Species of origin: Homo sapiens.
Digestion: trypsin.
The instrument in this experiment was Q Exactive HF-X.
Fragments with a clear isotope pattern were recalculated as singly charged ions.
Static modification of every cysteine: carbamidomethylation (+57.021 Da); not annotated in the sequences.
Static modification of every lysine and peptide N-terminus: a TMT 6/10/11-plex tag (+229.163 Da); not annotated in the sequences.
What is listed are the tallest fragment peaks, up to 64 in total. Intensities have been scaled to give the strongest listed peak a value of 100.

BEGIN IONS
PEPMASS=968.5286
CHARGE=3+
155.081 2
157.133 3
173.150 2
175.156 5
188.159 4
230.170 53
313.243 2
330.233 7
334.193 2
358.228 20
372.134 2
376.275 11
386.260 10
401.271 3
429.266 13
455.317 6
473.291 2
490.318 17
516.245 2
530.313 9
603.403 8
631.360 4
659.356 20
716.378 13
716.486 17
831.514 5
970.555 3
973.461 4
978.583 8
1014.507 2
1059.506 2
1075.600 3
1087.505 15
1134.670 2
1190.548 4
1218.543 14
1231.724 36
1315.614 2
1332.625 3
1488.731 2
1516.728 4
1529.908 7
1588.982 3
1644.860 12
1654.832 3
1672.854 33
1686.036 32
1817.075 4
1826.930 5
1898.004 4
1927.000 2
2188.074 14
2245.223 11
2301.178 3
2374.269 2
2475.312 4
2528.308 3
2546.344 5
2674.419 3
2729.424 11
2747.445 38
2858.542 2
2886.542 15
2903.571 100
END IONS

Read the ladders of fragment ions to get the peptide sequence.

Precursor: m/z 968.5286; charge: 3+; neutral mass: 2902.564 Da.

From the C-terminus, the y series, with water plus one proton (19.018) as its origin:
y1 376.275: +357.257 = K(+229.16)
y2 490.318: +114.043 = N
y3 603.403: +113.085 = L/I
y4 716.486: +113.083 = L/I
y5 831.514: +115.028 = D
y6 978.583: +147.069 = F
y(n) 1134.670: +156.087 = perhaps R, or G + V (order unknown)
y(n) 1231.724: +97.054 = P
y(n) 1588.982: +357.258 = K(+229.16)
y(n) 1686.036: +97.054 = P
y(n) 1817.075: +131.039 = M
y(n) 2245.223: +428.148 = a gap of unknown composition
y(n) 2374.269: +129.046 = E
y(n) 2475.312: +101.043 = T
y(n) 2546.344: +71.032 = A
Gap from the last y ion to MH+: 357.23 = Q with the terminal +229.16

Start at 1.007 (a proton) and follow the b series from the N-terminus:
b1 358.228: +357.221 = Q with the terminal +229.16
b2 429.266: +71.038 = A
b3 530.313: +101.047 = T
b4 659.356: +129.043 = E
b5 716.378: +57.022 = G
b7 973.461: +257.083 = perhaps C(+57.02) + P, or E + Q (order unknown)
b8 1087.505: +114.044 = N
b9 1218.543: +131.038 = M
b11 1672.854: +454.311 = perhaps K(+229.16) + P (order unknown)
b13 1826.930: +154.076 = perhaps G + P (order unknown)
b(n) 2188.074: +361.144 = a gap of unknown composition

b 1826.930 plus y 1134.670 differs from the neutral mass plus two protons by 57.02 = G
b 1826.930 plus y 978.583 differs from the neutral mass plus two protons by 99.07 = V

What the steps support is QATEG<gap 257.083>NMPKPGVFDLLNK; they leave the rest open. Read L as L or I.

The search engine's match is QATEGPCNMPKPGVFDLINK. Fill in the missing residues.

Gap 257.083 -> PC(+57.02) (257.083)
The whole peptide comes to 2902.565 Da, against 2902.564 measured.

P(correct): 99%
Ions assigned:
mz,ion
155.08,internal GP
230.17,tag ion
330.23,a1
358.23,b1
372.13,internal PCN
376.28,y1
401.27,a2
429.27,b2
455.32,internal PK
473.29,y2-NH3
490.32,y2
516.25,internal PGVFD
530.31,b3
603.40,y3
631.36,a4
659.36,b4
716.38,b5
716.49,y4
831.51,y5
973.46,b7
978.58,y6
1059.51,a8
1087.51,b8
1134.67,y8
1190.55,a9
1218.54,b9
1231.72,y9
1588.98,y10
1644.86,a11
1654.83,b11-H2O
1672.85,b11
1686.04,y11
1817.08,y12
1826.93,b13
2188.07,b16
2245.22,y16
2301.18,b17
2374.27,y17
2475.31,y18
2528.31,b19
2546.34,y19
2903.57,prec